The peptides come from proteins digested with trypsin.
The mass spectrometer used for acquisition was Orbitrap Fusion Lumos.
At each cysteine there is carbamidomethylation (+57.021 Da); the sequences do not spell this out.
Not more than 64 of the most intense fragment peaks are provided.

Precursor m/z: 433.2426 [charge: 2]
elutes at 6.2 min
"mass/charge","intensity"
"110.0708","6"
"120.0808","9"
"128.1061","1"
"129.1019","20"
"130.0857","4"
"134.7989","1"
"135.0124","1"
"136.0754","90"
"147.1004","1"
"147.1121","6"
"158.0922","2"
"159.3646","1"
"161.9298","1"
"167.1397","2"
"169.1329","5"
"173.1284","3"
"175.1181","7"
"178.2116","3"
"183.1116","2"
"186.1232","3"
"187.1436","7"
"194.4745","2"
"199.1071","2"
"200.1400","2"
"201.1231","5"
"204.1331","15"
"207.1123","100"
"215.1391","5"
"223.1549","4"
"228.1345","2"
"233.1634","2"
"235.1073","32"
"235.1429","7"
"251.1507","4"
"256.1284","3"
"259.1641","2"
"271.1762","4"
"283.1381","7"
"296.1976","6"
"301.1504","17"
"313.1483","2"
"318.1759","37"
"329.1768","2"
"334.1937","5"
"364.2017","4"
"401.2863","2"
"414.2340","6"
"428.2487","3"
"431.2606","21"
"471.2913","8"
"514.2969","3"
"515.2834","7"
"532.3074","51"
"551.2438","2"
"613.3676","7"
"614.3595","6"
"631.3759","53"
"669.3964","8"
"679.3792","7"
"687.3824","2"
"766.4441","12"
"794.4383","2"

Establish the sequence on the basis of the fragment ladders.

The precursor ion (m/z 433.2426, charge 2+) has a neutral mass of 864.471 Da.

y series, read from the C-terminus, beginning at water plus a proton (19.018):
y1 147.1121: +128.0943 = K
y2 204.1331: +57.0210 = G
y3 318.1759: +114.0428 = N
y4 431.2606: +113.0847 = L/I
y5 532.3074: +101.0468 = T
y6 631.3759: +99.0685 = V
y7 794.4383: +163.0624 = Y
From the final y ion to the full peptide (MH+): 71.04 = A

Matched to AYVTLNGK, 864.471 Da calc. These steps cannot tell L from I.

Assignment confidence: 99%
Peak assignments: 129.1019 = y(1)-H2O, 130.0857 = y(1)-NH3, 136.0754 = Imm-Y, 147.1121 = y(1), 173.1284 = int VT-CO, 183.1116 = int VT-H2O, 186.1232 = y(2)-H2O, 187.1436 = int TL-CO, 200.1400 = int LN-CO, 201.1231 = int VT, 204.1331 = y(2), 207.1123 = a(2), 215.1391 = int TL, 228.1345 = int LN, 235.1073 = b(2), 301.1504 = y(3)-NH3, 318.1759 = y(3), 414.2340 = y(4)-NH3, 428.2487 = int VTLN, 431.2606 = y(4), 514.2969 = y(5)-H2O, 515.2834 = y(5)-NH3, 532.3074 = y(5), 613.3676 = y(6)-H2O, 631.3759 = y(6), 794.4383 = y(7)